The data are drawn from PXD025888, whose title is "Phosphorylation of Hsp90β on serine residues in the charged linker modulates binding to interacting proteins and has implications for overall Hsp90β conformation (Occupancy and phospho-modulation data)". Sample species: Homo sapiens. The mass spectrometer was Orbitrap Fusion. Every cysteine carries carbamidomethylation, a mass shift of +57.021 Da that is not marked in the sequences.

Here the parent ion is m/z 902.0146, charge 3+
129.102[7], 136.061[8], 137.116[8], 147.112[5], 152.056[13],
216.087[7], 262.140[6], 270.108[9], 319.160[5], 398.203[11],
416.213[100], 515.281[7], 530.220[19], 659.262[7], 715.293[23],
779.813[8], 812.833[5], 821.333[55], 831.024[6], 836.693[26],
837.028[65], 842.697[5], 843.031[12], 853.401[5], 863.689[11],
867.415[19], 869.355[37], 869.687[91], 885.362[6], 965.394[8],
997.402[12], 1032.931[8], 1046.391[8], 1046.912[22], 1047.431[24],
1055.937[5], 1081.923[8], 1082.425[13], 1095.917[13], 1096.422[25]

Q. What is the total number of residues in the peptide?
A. Peptide length = 23 residues.

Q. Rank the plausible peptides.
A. REEDEPEERSGDET[+79.9663]PGS[+79.9663]EVPGDK
Est. probability: 99%
Other contenders: none in contention

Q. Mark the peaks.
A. y4+ 416.213, precursor-H3PO4+++ 13C 869.687, b14-H3PO4++ 821.333, precursor-H3PO4+++ 869.355, b19-H3PO4++ 13C 1096.422, b12++ 715.293, b4+ 530.220, y9-H3PO4+ 867.415, b19-H3PO4++ 1095.917, y4-H2O+ 398.203, int PGD 270.108, b18-H3PO4++ 1046.391, y9+ 965.394, b13++ 779.813, y1-H2O+ 129.102, b5+ 659.262, y5+ 515.281, b7+ 885.362, y2+ 262.140, y1+ 147.112, y3+ 319.160

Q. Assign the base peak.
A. m/z 416.213 is labelled y4+, which refers to the last 4 residues (PGDK), charge 1+.

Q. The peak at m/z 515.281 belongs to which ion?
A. m/z 515.281 is labelled y5+, which refers to the last 5 residues (VPGDK), charge 1+.

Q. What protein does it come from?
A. Heterogeneous nuclear ribonucleoprotein U-like protein 2 (HNRNPUL2, Q1KMD3), residues 152 to 174.